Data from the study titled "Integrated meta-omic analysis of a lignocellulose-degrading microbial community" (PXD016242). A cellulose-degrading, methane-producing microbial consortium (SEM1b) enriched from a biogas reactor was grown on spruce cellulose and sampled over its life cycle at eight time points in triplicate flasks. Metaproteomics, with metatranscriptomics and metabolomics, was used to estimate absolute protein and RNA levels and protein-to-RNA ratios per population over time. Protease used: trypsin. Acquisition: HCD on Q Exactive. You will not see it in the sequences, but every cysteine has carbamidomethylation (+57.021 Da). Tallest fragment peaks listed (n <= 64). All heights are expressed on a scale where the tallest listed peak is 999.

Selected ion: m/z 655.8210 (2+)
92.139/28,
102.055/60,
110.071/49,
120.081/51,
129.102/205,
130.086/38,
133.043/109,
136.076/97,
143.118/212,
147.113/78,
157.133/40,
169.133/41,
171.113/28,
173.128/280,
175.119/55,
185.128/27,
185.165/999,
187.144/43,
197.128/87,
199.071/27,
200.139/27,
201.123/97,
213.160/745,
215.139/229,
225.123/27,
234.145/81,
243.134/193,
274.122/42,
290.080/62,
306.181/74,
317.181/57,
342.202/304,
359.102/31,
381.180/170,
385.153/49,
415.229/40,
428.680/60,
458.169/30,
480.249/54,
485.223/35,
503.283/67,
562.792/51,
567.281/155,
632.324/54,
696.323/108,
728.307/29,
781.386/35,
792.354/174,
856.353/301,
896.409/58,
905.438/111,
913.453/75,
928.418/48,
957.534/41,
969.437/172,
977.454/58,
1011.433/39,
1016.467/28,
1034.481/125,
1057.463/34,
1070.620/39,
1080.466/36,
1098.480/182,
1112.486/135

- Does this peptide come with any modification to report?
  Yes, this peptide has oxidation on M9.

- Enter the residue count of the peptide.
  Number of residues: 11.

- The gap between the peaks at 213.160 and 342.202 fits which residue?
  Difference 129.042, in line with glutamate (E) (residue mass 129.043).

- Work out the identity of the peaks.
  147.113: y1
234.145: y2
381.180: y3
480.249: y4
567.281: y5
696.323: y6
856.353: y7
428.680: y7++
969.437: y8
485.223: y8++
1098.480: y9
213.160: b2
342.202: b3
129.102: y1-H2O
130.086: y1-NH3
317.181: y3-CH4SO
503.283: y5-CH4SO
632.324: y6-CH4SO
792.354: y7-CH4SO
905.438: y8-CH4SO
1034.481: y9-CH4SO
1080.466: y9-H2O
185.165: a2
215.139: int(LE-CO)
225.123: int(LE-H2O)
243.134: int(LE)
274.122: int(IC)
290.080: int(CE)
102.055: immonium E
133.043: immonium C(cam)

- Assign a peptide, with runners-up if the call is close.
  VLEICESVM[+15.9949]SK (almost certain, 99%)
Likely also present: SITDDYDNTLR, charge 2, m/z 656.81; its peaks: y1 175.119, b2 201.123, y6 781.386, y7 896.409, y8 1011.433, y9 1112.486